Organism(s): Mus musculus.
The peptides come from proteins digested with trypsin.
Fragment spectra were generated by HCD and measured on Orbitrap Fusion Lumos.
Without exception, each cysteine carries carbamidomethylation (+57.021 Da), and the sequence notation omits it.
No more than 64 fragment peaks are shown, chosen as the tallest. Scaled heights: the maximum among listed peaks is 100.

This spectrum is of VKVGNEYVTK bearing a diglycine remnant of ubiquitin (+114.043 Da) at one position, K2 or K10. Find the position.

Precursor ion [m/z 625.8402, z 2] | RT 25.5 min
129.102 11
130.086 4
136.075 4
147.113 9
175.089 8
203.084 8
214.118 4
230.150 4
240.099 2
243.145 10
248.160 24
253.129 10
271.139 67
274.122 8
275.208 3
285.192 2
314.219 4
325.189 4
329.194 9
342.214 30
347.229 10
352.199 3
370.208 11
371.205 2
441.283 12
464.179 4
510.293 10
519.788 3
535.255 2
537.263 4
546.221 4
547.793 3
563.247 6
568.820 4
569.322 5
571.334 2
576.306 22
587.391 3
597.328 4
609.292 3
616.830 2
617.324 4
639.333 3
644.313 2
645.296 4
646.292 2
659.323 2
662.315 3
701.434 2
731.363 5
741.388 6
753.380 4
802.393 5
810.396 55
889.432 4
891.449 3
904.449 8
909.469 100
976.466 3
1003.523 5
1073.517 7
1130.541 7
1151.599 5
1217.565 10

Supporting ion data: b2 at 342.214, y7 at 810.396 and y8 at 909.469. Fit: K2, not K10. It is on K2, making the peptide VK[+114.0429]VGNEYVTK.

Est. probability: 99%
Ion assignments:
y1-H2O: 129.102
y1-NH3: 130.086
immonium Y: 136.075
y1: 147.113
y2-H2O: 230.150
y2: 248.160
VGN internal: 271.139
a2: 314.219
b2-NH3: 325.189
b2: 342.214
y3: 347.229
b3: 441.283
GNEY internal: 464.179
y4: 510.293
y9++: 576.306
precursor-H2O++: 616.830
precursor-NH3++: 617.324
y5: 639.333
b6: 741.388
y6: 753.380
y7: 810.396
y8-H2O: 891.449
b7: 904.449
y8: 909.469
b8: 1003.523
y9: 1151.599